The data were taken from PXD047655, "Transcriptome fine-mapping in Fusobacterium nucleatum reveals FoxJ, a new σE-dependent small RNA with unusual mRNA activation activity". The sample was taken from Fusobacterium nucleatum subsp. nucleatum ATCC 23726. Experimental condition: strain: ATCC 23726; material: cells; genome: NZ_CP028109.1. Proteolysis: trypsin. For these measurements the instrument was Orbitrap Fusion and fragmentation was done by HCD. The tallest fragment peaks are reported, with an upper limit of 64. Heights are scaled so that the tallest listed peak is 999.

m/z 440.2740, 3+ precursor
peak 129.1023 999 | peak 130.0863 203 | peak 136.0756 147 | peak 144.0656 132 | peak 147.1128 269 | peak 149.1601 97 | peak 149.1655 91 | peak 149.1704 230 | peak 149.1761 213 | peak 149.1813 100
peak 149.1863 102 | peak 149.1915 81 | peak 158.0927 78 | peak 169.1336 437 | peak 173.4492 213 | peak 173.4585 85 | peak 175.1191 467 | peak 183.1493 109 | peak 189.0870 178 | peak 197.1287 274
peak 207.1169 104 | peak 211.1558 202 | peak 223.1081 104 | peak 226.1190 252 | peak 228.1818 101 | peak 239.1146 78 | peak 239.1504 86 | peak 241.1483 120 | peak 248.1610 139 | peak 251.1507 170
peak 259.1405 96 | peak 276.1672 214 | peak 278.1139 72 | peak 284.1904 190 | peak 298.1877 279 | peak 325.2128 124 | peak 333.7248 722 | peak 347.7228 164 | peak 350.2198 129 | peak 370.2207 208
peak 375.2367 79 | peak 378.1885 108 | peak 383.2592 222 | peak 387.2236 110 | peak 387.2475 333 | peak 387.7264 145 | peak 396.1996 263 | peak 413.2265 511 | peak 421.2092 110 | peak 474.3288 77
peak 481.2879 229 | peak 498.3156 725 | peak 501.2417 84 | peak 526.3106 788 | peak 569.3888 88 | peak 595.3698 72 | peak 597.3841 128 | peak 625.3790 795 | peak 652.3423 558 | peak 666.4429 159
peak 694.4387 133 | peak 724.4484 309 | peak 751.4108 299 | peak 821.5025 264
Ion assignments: {"175.12": "y1+", "276.17": "y2+", "413.23": "y3+", "207.12": "y3++", "526.31": "y4+", "625.38": "y5+", "724.45": "y6+", "821.50": "y7+", "370.22": "b3+", "498.32": "b4+", "595.37": "b5+", "298.19": "b5++", "694.44": "b6+", "347.72": "b6++", "158.09": "y1-NH3+", "259.14": "y2-NH3+", "396.20": "y3-NH3+", "239.15": "b2-NH3+", "481.29": "b4-NH3+", "241.15": "b4-NH3++", "228.18": "a2+", "666.44": "a6+", "169.13": "int. PV-CO", "197.13": "int. PV", "239.11": "int. HT", "251.15": "int. IH", "350.22": "int. VIH"}
Call: RVNKPVVIHTR [0.99]
Chemical formula: C58H103N21O14; Calculated mass: 1317.7993 Da; Protein: Hydrolase, TatD family (tatD, D5RCA4); Position in protein: 120-130; Taxon: Fusobacterium nucleatum; Measured neutral mass: 1317.800 Da